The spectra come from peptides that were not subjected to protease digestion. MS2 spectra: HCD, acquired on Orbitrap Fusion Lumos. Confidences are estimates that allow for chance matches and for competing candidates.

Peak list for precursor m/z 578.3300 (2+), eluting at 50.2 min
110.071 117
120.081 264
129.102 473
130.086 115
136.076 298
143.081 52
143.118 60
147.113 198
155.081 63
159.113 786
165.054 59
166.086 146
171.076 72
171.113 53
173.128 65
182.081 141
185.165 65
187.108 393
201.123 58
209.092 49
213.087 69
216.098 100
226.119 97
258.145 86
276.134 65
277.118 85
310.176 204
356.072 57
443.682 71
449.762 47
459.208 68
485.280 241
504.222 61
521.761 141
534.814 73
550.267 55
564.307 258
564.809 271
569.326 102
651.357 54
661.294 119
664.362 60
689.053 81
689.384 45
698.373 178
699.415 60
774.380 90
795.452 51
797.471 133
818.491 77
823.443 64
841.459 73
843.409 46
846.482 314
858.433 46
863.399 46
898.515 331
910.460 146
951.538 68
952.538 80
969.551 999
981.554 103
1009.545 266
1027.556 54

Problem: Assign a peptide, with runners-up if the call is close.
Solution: SVATARIFYK (high)

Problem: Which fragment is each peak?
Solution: 147.11 -> y1 +K; 310.18 -> y2 +Y; 797.47 -> y6; 898.52 -> y7 +T; 449.76 -> y7++; 969.55 -> y8 +A; 485.28 -> y8++; 534.81 -> y9++ +V; 187.11 -> b2 +SV; 258.15 -> b3 +A; 699.42 -> b7; 846.48 -> b8 +F; 1009.55 -> b9 +Y; 129.10 -> y1-H2O; 130.09 -> y1-NH3; 951.54 -> y8-H2O; 159.11 -> a2; 818.49 -> a8; 981.55 -> a9; 569.33 -> precursor-H2O++; 143.12 -> VA-CO internal; 171.11 -> VA internal; 120.08 -> immonium F; 136.08 -> immonium Y; 952.54 -> y8-H2O 13C

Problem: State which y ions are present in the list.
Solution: y1, y2, y6, y7, y8 and y9.

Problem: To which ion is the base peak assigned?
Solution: What appears at m/z 969.551 is y8, namely the last 8 residues (ATARIFYK), charge 1+.

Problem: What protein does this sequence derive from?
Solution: Epoxide hydrolase 1 (EPHX1, P07099), residues 201 to 210.